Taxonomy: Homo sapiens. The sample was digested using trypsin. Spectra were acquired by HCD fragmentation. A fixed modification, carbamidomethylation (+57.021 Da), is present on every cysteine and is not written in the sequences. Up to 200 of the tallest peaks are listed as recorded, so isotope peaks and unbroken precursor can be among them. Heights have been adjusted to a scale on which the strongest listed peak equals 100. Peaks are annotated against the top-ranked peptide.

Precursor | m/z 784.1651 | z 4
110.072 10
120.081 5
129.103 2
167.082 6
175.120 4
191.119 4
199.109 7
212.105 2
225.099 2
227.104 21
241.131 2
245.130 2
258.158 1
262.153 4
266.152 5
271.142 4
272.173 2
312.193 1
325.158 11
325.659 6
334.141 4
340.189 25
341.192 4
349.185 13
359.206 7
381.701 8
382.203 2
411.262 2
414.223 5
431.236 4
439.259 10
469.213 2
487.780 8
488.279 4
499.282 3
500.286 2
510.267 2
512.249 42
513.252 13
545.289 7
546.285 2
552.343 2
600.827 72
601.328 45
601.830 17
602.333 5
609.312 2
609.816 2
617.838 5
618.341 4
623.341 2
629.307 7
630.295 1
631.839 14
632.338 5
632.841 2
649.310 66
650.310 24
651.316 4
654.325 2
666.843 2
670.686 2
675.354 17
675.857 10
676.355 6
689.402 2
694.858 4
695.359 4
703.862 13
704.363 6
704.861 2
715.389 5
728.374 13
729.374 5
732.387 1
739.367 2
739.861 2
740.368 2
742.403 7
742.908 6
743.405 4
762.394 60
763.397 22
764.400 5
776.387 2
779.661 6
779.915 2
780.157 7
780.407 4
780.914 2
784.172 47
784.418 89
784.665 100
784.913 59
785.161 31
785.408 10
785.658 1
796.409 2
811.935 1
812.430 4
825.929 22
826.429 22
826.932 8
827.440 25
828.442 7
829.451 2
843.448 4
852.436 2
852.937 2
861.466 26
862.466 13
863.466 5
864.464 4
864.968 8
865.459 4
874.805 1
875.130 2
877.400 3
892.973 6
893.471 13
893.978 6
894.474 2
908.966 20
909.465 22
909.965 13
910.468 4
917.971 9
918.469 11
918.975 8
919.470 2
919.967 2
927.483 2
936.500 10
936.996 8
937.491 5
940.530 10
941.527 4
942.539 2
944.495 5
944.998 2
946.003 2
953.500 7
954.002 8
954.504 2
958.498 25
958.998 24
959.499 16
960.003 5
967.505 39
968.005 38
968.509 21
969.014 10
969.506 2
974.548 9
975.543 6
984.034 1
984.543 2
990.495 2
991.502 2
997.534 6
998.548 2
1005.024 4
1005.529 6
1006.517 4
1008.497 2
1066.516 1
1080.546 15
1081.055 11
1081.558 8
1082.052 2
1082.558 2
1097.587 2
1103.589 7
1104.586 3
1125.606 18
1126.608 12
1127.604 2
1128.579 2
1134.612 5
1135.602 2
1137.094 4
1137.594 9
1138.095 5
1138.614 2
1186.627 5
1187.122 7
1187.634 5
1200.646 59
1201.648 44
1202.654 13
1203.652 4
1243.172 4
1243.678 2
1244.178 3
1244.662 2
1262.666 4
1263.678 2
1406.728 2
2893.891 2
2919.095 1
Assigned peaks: 175.120 [y1+ +R], 262.153 [y2+ +S], 349.185 [y3+ +S], 512.249 [y4+ +Y], 649.310 [y5+ +H], 325.158 [y5++], 762.394 [y6+ +L], 381.701 [y6++], 861.466 [y7+ +V], 431.236 [y7++], 974.548 [y8+ +L], 487.780 [y8++], 1103.589 [y9+ +E], 1200.646 [y10+ +P], 600.827 [y10++], 742.403 [y13++ +PSV], 892.973 [y16++ +GPF], 936.500 [y17++ +S], 1005.024 [y18++ +H], 258.158 [b2+ +TR], 629.307 [b5+ +ENQ], 728.374 [b6+ +V], 827.440 [b7+ +V], 414.223 [b7++], 940.530 [b8+ +L], 499.282 [b9++ +G], 1125.606 [b10+ +Q], 1262.666 [b11+ +H], 631.839 [b11++], 675.354 [b12++ +S], 1406.728 [b13+ +G], 703.862 [b13++], 825.929 [b15++ +PF], 917.971 [b17++ +PS], 967.505 [b18++ +V], 1080.546 [b20++ +PE], 1137.094 [b21++ +L], 1186.627 [b22++ +V], 1243.172 [b23++ +L], 874.805 [b24+++ +H], 245.130 [y2-NH3+], 843.448 [y7-H2O+], 927.483 [y17-H2O++], 241.131 [b2-NH3+], 1244.662 [b11-H2O+], 666.843 [b12-NH3++], 694.858 [b13-H2O++], 908.966 [b17-H2O++], 958.498 [b18-H2O++], 1128.579 [b21-NH3++], 359.206 [a3+], 779.661 [precursor-H2O++++], 779.915 [precursor-NH3++++], 199.109 [int PE-CO], 225.099 [int HS], 227.104 [int PE], 340.189 [int PEL], 439.259 [int VPEL], 552.343 [int PELVL], 623.341 [int PSVPEL], 689.402 [int PELVLH], 110.072 [H immonium], 120.081 [F immonium], 325.659 [y5++ isotope], 341.192 [int PEL isotope], 382.203 [y6++ isotope], 488.279 [y8++ isotope], 513.252 [y4+ isotope], 601.328 [y10++ isotope], 601.830 [y10++ 2nd isotope], 602.333 [y10++ 3rd isotope], 632.338 [b11++ isotope], 632.841 [b11++ 2nd isotope], 650.310 [y5+ isotope], 651.316 [y5+ 2nd isotope], 675.857 [b12++ isotope], 676.355 [b12++ 2nd isotope], 695.359 [b13-H2O++ isotope], 704.363 [b13++ isotope], 704.861 [b13++ 2nd isotope], 729.374 [b6+ isotope], 742.908 [y13++ isotope], 743.405 [y13++ 2nd isotope], 763.397 [y6+ isotope], 764.400 [y6+ 2nd isotope], 826.429 [b15++ isotope], 826.932 [b15++ 2nd isotope], 828.442 [b7+ isotope], 829.451 [b7+ 2nd isotope], 862.466 [y7+ isotope], 863.466 [y7+ 2nd isotope], 864.464 [y7+ 3rd isotope], 909.465 [b17-H2O++ isotope], 909.965 [b17-H2O++ 2nd isotope], 910.468 [b17-H2O++ 3rd isotope], 918.469 [b17++ isotope], 918.975 [b17++ 2nd isotope], 919.470 [b17++ 3rd isotope], 936.996 [y17++ isotope], 937.491 [y17++ 2nd isotope], 941.527 [b8+ isotope], 958.998 [b18-H2O++ isotope], 959.499 [b18-H2O++ 2nd isotope], 960.003 [b18-H2O++ 3rd isotope], 968.005 [b18++ isotope], 968.509 [b18++ 2nd isotope], 969.014 [b18++ 3rd isotope], 975.543 [y8+ isotope], 1005.529 [y18++ isotope], 1081.055 [b20++ isotope], 1081.558 [b20++ 2nd isotope], 1082.052 [b20++ 3rd isotope], 1104.586 [y9+ isotope], 1126.608 [b10+ isotope], 1127.604 [b10+ 2nd isotope], 1137.594 [b21++ isotope], 1138.095 [b21++ 2nd isotope], 1187.122 [b22++ isotope], 1187.634 [b22++ 2nd isotope], 1201.648 [y10+ isotope], 1202.654 [y10+ 2nd isotope], 1203.652 [y10+ 3rd isotope], 1243.678 [b23++ isotope], 1244.178 [b23++ 2nd isotope], 1263.678 [b11+ isotope]
Peptide: TRENQVVLGQHSGPFPSVPELVLHYSSR (very strong)
Calculated mass: 3132.6105 Da
Species: Homo sapiens
Order not fixed by the main ion series: T1-R2, E3-Q5, P14-F15, P16-S17